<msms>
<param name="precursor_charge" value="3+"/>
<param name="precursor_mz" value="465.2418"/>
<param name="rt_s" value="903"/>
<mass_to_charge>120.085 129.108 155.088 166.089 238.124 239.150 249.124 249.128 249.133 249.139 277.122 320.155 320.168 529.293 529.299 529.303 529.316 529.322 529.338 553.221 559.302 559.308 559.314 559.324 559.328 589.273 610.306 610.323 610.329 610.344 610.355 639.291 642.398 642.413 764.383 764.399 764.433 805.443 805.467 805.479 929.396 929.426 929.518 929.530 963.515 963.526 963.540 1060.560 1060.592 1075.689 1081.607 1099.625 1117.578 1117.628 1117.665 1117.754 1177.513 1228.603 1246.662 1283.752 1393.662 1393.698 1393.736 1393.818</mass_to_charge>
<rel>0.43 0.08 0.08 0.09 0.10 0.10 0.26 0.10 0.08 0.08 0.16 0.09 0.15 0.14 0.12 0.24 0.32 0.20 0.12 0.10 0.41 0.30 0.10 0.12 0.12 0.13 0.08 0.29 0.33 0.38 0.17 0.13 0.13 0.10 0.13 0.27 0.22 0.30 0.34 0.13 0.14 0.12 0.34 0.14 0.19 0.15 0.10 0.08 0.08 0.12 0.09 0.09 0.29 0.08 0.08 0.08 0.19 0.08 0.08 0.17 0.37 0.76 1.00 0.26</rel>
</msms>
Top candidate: FEGPGTYIPRKE
ID confidence: secure, 99%
Alternatives: none close
Chemical formula: C64H96N16O19
Calculated monoisotopic mass: 1392.7038 Da
Mass error: -0.1 ppm
Cleavages seen: 7 of 11
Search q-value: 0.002
From protein: Major vault protein (MVP, Q14764)
Organism: Homo sapiens
Order not shown by the fragments: F1-E2, G5-T6, P9-K11
Identified fragments:
m/z 249.124: a2
m/z 277.122: b2
m/z 529.303: y4
m/z 559.302: y10(2+)
m/z 589.273: b6
m/z 642.398: y5
m/z 805.467: y6
m/z 963.526: y8
m/z 1060.592: y9
m/z 1117.578: y10
m/z 1246.662: b11

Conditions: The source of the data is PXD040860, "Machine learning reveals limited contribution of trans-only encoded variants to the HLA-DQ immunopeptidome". This sample is of Homo sapiens origin. Experimental condition: run type: fraction series; strain: IHW09100; material: HLA-homozygous B lymphoblastoid cells; medium: RPMI with 15% fetal bovine serum and sodium pyruvate; extract: HLA-DQ-bound peptides (SPVL3 antibody affinity eluate); fraction: RP-HPLC fraction 18. Peptides analyzed as is, no protease digest. Acquisition instrument: TripleTOF 5600.